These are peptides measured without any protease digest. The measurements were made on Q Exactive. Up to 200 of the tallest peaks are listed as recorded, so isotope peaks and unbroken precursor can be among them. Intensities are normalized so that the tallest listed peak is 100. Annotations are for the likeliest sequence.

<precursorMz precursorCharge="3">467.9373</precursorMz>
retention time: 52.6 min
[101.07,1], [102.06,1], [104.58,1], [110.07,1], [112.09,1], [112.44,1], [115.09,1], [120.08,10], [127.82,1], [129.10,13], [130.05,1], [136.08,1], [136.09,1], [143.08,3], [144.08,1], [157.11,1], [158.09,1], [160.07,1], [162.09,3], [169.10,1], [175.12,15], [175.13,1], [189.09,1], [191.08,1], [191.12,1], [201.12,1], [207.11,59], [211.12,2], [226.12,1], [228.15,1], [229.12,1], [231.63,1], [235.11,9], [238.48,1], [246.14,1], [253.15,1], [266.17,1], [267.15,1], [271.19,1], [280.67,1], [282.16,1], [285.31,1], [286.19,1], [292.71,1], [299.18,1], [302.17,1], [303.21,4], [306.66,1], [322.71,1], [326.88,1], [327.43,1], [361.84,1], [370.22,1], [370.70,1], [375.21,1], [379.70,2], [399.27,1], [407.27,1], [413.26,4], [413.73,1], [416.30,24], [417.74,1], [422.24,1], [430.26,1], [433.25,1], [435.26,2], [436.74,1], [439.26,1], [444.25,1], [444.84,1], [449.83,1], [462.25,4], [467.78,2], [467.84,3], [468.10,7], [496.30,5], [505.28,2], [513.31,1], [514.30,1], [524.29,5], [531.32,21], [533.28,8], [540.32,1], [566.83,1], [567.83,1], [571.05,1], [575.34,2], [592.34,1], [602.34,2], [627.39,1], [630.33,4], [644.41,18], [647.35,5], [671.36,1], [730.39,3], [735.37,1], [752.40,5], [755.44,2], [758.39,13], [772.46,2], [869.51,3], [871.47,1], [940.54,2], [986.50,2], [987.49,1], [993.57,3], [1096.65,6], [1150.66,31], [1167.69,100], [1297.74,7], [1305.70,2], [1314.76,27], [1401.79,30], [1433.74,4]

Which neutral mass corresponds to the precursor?
1400.790 Da, i.e. (m/z − 1.00728) × 3.

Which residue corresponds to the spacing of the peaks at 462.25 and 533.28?
Gap: 71.03 | Match: alanine (A) | Residue mass: 71.04

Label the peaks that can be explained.
175.12 = y1 +R | 303.21 = y2 +K | 416.30 = y3 +L | 531.32 = y4 +D | 266.17 = y4(2+) | 644.41 = y5 +L | 322.71 = y5(2+) | 772.46 = y6 +Q | 869.51 = y7 +P | 435.26 = y7(2+) | 1096.65 = y9 +RA | 1167.69 = y10 +A | 1314.76 = y11 +F | 235.11 = b2 +SF | 462.25 = b4 +AR | 231.63 = b4(2+) | 533.28 = b5 +A | 267.15 = b5(2+) | 630.33 = b6 +P | 758.39 = b7 +Q | 379.70 = b7(2+) | 871.47 = b8 +L | 986.50 = b9 +D | 157.11 = y1-H2O | 158.09 = y1-NH3 | 286.19 = y2-NH3 | 399.27 = y3-NH3 | 513.31 = y4-H2O | 514.30 = y4-NH3 | 755.44 = y6-NH3 | 540.32 = y9-NH3(2+) | 1150.66 = y10-NH3 | 575.34 = y10-H2O(2+) | 1297.74 = y11-NH3 | 306.66 = b6-H2O(2+) | 370.70 = b7-H2O(2+) | 207.11 = a2 | 505.28 = a5 | 602.34 = a6 | 730.39 = a7 | 1401.79 = p | 169.10 = internal AP | 201.12 = internal LD-CO | 226.12 = internal PQ | 228.15 = internal AR | 229.12 = internal LD | 299.18 = internal ARA | 375.21 = internal FAR | 101.07 = Q immonium | 112.09 = R-NH3 immonium | 120.08 = F immonium | 987.49 = b9 13C

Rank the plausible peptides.
SFARAPQLDLKR - confident, 99%

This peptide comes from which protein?
Secretogranin-1 (Chgb, P16014), residues 588 to 599.